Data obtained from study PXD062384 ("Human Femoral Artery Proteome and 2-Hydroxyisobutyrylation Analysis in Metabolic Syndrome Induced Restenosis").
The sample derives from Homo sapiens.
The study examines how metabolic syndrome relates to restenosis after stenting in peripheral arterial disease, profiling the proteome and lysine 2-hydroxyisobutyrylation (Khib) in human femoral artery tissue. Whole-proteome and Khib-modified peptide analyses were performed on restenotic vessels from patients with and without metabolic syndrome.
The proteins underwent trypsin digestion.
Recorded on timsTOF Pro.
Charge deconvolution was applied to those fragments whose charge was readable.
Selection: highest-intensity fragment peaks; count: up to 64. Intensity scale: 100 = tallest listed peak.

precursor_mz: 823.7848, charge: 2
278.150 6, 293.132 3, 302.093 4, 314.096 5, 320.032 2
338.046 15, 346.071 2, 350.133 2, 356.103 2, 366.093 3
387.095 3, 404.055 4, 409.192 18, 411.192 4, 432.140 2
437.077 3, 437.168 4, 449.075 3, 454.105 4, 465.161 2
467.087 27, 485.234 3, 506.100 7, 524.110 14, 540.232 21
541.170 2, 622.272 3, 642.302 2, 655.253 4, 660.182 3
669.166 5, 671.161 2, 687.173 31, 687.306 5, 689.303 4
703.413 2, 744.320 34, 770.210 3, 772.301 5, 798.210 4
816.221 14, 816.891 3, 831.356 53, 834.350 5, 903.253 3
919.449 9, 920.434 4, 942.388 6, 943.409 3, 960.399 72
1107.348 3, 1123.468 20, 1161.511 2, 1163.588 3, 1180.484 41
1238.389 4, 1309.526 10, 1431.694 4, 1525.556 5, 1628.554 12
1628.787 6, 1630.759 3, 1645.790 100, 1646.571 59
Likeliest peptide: C[Cysteinyl]DEGYESGFMMMK, probability 85%
Chemical formula: C66H99N15O24S5
Monoisotopic mass: 1645.5591 Da
Mass error: -2.5 ppm
Cleavages seen: 10 of 12
Protein: Fibrillin-1 (FBN1, P35555)
Neutral mass: 1645.555 Da
Peak annotations: 278.15 y2; 409.19 y3; 540.23 y4; 687.31 y5; 744.32 y6; 831.36 y7; 960.40 y8; 1123.47 y9; 1180.48 y10; 1309.53 y11; 338.05 b2; 467.09 b3; 524.11 b4; 687.17 b5; 816.22 b6; 903.25 b7; 1107.35 b9; 1238.39 b10; 942.39 y8-H2O; 320.03 b2-H2O; 449.08 b3-H2O; 506.10 b4-H2O; 669.17 b5-H2O; 798.21 b6-H2O; 1646.57 precursor; 350.13 int. EGY; 437.17 int. GYES; 465.16 int. DEGY